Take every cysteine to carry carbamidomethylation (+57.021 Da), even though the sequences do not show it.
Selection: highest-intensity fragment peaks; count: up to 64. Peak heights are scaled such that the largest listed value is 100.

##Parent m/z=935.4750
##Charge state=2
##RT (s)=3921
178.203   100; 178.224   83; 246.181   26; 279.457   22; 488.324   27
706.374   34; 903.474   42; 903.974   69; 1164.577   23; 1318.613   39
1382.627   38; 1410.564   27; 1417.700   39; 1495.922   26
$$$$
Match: KLFVTNGEQM[Oxidation]PFSEVK (prob. 60%) / something unlisted (prob. 40%)
Observed mass: 1868.935 Da
Fragment ions: 903.974 [precursor-CH4SO++ iso1]; 903.474 [precursor-CH4SO++]; 1417.700 [y13-CH4SO]; 1382.627 [y12]; 706.374 [y6]; 488.324 [b4]; 246.181 [y2]; 1164.577 [b10]

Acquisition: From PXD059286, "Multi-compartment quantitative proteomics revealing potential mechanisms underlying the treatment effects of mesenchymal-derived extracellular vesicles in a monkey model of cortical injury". The biological material was derived from Macaca mulatta. Sample conditions: material: depleted plasma; health: cortical injury of primary motor cortex; time: 14 days after injury (before second infusion). The proteins were cleaved with trypsin. Fragmentation: HCD; instrument: Orbitrap Fusion Lumos.